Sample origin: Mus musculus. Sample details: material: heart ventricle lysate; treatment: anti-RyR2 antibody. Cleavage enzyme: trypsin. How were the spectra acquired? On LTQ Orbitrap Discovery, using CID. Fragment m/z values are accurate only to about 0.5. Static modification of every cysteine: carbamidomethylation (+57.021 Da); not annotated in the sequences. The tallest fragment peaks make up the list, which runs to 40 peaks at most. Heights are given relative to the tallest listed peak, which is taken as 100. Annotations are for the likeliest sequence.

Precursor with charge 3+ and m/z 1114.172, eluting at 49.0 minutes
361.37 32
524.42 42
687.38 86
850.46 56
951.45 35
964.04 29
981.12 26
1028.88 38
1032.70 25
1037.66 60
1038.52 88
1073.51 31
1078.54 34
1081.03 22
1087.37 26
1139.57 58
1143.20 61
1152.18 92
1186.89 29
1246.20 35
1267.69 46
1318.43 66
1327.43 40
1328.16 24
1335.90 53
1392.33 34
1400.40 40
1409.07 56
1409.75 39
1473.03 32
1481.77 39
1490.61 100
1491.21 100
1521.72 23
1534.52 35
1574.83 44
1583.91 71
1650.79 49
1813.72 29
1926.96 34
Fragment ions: 361.37 -> y3 +SVR, 524.42 -> y4 +Y, 687.38 -> y5 +Y, 850.46 -> y6 +Y, 951.45 -> y7 +T, 1038.52 -> y8 +S, 1139.57 -> y9 +T, 1267.69 -> y10 +Q, 1335.90 -> y21++, 1392.33 -> y22++ +L, 1521.72 -> b13, 1650.79 -> b14 +E, 1813.72 -> b15 +Y, 1926.96 -> b16 +L, 964.04 -> b16++, 1037.66 -> b17++ +M[Oxidation], 1152.18 -> b19++ +QT, 1246.20 -> b21++ +ST, 1327.43 -> b22++ +Y, 1409.07 -> b23++ +Y, 1490.61 -> b24++ +Y, 1534.52 -> b25++ +S, 1583.91 -> b26++ +V, 1143.20 -> b19-H2O++, 1481.77 -> b24-H2O++, 1574.83 -> b26-H2O++, 1186.89 -> b20-H2O++ or b20-NH3++
Call: LTEDVLADDRDDYEYLM[Oxidation]QTSTYYYSVR
Estimated probability: 99%
Other possibilities: none close
Mods: oxidation on M17 | Formula: C146H214N34O54S | Share of listed intensity explained: 73% | Bond coverage: 16 of 26 | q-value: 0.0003 | From protein: Ryanodine receptor 2 (Ryr2, E9Q401) | Organism: Mus musculus | Stretches of unproven order: L1-V5, A7-Y13